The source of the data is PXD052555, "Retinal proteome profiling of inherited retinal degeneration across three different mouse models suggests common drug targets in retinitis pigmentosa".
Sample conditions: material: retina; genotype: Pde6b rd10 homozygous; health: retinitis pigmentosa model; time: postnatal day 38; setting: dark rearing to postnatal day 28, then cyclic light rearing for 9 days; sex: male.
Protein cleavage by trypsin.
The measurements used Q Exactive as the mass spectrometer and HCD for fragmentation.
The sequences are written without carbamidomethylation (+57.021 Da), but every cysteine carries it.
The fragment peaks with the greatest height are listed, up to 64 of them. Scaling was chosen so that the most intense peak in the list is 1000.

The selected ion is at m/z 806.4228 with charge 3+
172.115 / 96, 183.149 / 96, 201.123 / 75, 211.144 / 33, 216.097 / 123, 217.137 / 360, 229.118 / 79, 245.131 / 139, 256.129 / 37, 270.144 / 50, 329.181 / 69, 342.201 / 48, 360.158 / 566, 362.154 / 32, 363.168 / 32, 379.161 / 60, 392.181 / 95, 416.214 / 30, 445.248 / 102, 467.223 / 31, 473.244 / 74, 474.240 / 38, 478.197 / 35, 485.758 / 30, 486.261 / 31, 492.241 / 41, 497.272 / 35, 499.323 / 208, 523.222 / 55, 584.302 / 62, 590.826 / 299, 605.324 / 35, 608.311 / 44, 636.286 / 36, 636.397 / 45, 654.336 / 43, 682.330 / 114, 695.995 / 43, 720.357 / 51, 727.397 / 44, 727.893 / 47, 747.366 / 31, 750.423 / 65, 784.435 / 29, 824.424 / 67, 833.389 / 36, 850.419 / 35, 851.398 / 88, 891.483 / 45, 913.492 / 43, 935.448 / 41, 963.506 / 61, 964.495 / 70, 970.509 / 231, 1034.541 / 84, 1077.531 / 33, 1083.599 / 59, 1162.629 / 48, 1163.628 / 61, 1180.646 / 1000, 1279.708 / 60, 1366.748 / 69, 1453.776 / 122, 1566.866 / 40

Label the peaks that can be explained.
y(5) 499.32
y(7) +NH 750.42
y(8) +Y 913.49
y(9) +G 970.51
y(9)++ 485.76
y(10) +I 1083.60
y(11) +P 1180.65
y(11)++ 590.83
y(12) +V 1279.71
y(13) +S 1366.75
y(14) +S 1453.78
y(14)++ 727.40
y(15) +I 1566.87
y(17)++ +SQ 891.48
b(2) +ML 245.13
b(3) +D 360.16
b(4) +L 473.24
b(7) +YSQ 851.40
y(2)-NH3 201.12
y(11)-NH3 1163.63
b(7)-H2O 833.39
a(2) 217.14
a(4) 445.25
PI-CO internal 183.15
PI internal 211.14
SQ internal 216.10
LD internal 229.12
SQI internal 329.18
LDL internal 342.20
YSQ internal 379.16
DLY internal 392.18
SQIS internal 416.21
LYSQ internal 492.24
PIGYNH internal 682.33
y(9)++ 13C 486.26
y(14)++ 13C 727.89

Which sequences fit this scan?
1. MLDLYSQISSVPIGYNHPALAK [99%]

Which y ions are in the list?
y5, y7, y8, y9, y10, y11, y12, y13, y14, y15 and y17.

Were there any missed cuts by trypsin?
No.